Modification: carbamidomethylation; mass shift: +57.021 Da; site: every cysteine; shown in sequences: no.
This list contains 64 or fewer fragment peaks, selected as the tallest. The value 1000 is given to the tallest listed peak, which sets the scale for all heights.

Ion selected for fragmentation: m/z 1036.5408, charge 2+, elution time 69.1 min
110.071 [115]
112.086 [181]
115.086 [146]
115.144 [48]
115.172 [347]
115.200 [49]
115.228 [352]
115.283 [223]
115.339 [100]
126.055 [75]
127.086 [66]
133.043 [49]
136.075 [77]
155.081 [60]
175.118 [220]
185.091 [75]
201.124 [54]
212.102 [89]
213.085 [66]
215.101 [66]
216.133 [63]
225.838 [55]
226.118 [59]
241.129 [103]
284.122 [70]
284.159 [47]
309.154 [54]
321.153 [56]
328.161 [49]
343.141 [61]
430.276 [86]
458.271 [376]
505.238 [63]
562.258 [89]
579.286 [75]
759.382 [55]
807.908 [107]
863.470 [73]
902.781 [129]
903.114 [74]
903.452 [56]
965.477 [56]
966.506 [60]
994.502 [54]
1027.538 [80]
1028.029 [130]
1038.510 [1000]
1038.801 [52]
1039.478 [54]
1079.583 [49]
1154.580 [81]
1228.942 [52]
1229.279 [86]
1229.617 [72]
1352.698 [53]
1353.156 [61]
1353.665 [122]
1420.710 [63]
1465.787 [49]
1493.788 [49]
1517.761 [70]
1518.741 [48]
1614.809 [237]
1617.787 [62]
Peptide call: LSTRPPPNMICLLGPSYR
Estimated confidence: high, 99%
Chemical formula: C91H150N26O25S2 | Calculated mass: 2071.0707 Da | Precursor mass error: -1.8 ppm | Intensity explained: 36% | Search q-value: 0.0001 | From protein: Bromodomain-containing protein 7 (BRD7, Q9NPI1) | Order taken from the database: L1-S2, T3-R4, P7-N8, C11-L13, G14-Y17
Fragment ions:
110.071 [115] [n/a]
112.086 [181] [immonium R-NH3]
115.086 [146] [n/a]
115.144 [48] [n/a]
115.172 [347] [n/a]
115.200 [49] [n/a]
115.228 [352] [n/a]
115.283 [223] [n/a]
115.339 [100] [n/a]
126.055 [75] [n/a]
127.086 [66] [n/a]
133.043 [49] [immonium C(cam)]
136.075 [77] [immonium Y]
155.081 [60] [n/a]
175.118 [220] [y1]
185.091 [75] [n/a]
201.124 [54] [b2]
212.102 [89] [n/a]
213.085 [66] [n/a]
215.101 [66] [n/a]
216.133 [63] [n/a]
225.838 [55] [n/a]
226.118 [59] [n/a]
241.129 [103] [n/a]
284.122 [70] [n/a]
284.159 [47] [b3-H2O]
309.154 [54] [int. PPN]
321.153 [56] [y2-NH3]
328.161 [49] [n/a]
343.141 [61] [int. PNM]
430.276 [86] [a4]
458.271 [376] [b4]
505.238 [63] [y4-NH3]
562.258 [89] [y5-NH3]
579.286 [75] [y5]
759.382 [55] [y13++]
807.908 [107] [y14++]
863.470 [73] [b8]
902.781 [129] [n/a]
903.114 [74] [n/a]
903.452 [56] [n/a]
965.477 [56] [y8]
966.506 [60] [n/a]
994.502 [54] [b9]
1027.538 [80] [precursor-H2O++]
1028.029 [130] [precursor-NH3++]
1038.510 [1000] [n/a]
1038.801 [52] [n/a]
1039.478 [54] [n/a]
1079.583 [49] [n/a]
1154.580 [81] [n/a]
1228.942 [52] [n/a]
1229.279 [86] [n/a]
1229.617 [72] [n/a]
1352.698 [53] [n/a]
1353.156 [61] [n/a]
1353.665 [122] [n/a]
1420.710 [63] [y12]
1465.787 [49] [n/a]
1493.788 [49] [b13]
1517.761 [70] [y13]
1518.741 [48] [n/a]
1614.809 [237] [y14]
1617.787 [62] [n/a]

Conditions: The specimen is from Homo sapiens. Sample details: strain: Expi293F; material: purified recombinant PBAF complex bound to acetylated nucleosome; treatment: DSS cross-linking with ADP-BeF3. Proteolysis: trypsin. Which instrument and fragmentation? Q Exactive and HCD.